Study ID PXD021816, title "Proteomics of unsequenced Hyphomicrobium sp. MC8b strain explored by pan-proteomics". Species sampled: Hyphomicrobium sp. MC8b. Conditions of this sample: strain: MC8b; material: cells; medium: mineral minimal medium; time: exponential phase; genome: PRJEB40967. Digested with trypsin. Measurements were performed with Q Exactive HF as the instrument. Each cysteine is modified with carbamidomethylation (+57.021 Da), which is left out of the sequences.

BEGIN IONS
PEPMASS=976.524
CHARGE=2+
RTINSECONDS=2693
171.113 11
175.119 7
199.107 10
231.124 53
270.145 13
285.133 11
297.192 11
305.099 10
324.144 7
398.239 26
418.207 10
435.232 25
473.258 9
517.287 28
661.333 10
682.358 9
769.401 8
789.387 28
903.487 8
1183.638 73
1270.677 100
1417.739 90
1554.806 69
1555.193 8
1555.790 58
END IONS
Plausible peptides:
1. TPAKHFSPLAIGAPEPYR 99%
Mods: none; Molecular formula: C91H138N24O24; Calculated mass: 1951.0316 Da; Explained intensity: 78%; Neutral mass: 1951.033 Da
Peak identities:
m/z 171.113: a2
m/z 175.119: y1
m/z 199.107: b2
m/z 270.145: b3
m/z 285.133: int HF
m/z 297.192: int PAK
m/z 398.239: b4
m/z 418.207: y3-NH3
m/z 435.232: y3
m/z 517.287: b5-H2O
m/z 661.333: y5
m/z 682.358: b6
m/z 769.401: b7
m/z 789.387: y7
m/z 1183.638: y11
m/z 1270.677: y12
m/z 1417.739: y13
m/z 1554.806: y14